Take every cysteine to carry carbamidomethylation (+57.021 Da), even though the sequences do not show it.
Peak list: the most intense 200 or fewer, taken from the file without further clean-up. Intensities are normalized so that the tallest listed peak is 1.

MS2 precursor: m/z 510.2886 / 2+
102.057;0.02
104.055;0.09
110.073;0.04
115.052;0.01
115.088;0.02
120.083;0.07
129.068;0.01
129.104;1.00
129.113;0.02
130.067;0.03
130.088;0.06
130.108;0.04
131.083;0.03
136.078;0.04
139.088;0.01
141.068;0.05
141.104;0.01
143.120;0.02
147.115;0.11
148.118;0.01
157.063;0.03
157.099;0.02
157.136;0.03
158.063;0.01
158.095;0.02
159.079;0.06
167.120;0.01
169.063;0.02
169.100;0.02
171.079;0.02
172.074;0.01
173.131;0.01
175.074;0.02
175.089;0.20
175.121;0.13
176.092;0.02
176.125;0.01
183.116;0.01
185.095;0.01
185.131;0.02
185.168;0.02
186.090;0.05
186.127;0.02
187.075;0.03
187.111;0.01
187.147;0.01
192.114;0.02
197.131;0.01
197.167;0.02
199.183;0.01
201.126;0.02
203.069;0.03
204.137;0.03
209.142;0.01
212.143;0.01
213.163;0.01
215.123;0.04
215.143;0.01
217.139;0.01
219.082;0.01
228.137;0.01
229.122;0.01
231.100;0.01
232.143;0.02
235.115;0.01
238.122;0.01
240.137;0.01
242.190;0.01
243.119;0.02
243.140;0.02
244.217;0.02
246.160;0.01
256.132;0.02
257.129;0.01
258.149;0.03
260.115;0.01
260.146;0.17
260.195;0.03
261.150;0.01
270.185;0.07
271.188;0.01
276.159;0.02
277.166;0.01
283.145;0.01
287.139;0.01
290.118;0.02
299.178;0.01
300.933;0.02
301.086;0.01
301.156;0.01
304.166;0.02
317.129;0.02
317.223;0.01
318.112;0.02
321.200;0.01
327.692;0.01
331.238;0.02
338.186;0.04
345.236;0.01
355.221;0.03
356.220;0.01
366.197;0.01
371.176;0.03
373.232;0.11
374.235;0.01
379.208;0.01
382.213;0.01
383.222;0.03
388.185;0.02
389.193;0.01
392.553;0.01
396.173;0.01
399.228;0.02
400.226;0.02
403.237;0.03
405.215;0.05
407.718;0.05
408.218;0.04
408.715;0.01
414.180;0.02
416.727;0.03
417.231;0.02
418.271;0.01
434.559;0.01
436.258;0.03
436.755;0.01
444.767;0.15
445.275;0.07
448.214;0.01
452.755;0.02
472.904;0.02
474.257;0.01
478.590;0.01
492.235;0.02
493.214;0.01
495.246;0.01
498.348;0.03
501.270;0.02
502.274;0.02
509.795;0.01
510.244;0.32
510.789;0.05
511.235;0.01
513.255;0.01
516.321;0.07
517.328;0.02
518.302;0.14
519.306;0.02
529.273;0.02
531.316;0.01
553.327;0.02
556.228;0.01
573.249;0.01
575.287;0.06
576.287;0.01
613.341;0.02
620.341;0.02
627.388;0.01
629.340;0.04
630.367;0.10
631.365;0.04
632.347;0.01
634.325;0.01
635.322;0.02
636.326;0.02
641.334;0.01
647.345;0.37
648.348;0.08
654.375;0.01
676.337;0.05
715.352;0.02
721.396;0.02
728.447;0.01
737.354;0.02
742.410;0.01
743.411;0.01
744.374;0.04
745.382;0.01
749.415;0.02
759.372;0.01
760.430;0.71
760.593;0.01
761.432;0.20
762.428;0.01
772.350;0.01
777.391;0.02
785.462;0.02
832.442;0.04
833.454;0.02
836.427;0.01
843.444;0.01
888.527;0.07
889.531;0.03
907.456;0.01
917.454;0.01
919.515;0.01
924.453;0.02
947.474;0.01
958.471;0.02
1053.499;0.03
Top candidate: MKIEITER
ID confidence: confident, 99%
Modified residues: none | Elemental formula: C43H78N12O14S | Error: +14.2 ppm | Explained intensity: 35% | Cleavages seen: 7 of 7 | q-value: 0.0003 | Protein's organism: Carnobacterium maltaromaticum | Measured neutral mass: 1018.563 Da
Annotated peaks: 102.057 immonium E, 104.055 immonium M, 158.095 y1-NH3, 175.121 y1, 176.125 y1 iso1, 243.119 b2-NH3, 260.146 b2, 261.150 b2 iso1, 287.139 y2-NH3, 299.178 b5-H2O^2, 304.166 y2, 345.236 a3, 355.221 b3-H2O, 356.220 int IEI, 373.232 b3, 374.235 b3 iso1, 388.185 y3-NH3, 405.215 y3, 436.258 y7-NH3^2, 444.767 y7^2, 501.270 y4-NH3, 502.274 b4, 518.302 y4, 519.306 y4 iso1, 629.340 y5-H2O, 647.345 y5, 648.348 y5 iso1, 743.411 y6-NH3, 760.430 y6, 761.432 y6 iso1, 888.527 y7, 889.531 y7 iso1

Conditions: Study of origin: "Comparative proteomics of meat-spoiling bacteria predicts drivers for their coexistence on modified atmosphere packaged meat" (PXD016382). Conditions of this sample: material: bacterial cells; medium: meat simulation medium; time: exponential growth phase. Proteins were digested with trypsin. Instrument: Q Exactive HF-X (fragmentation by HCD).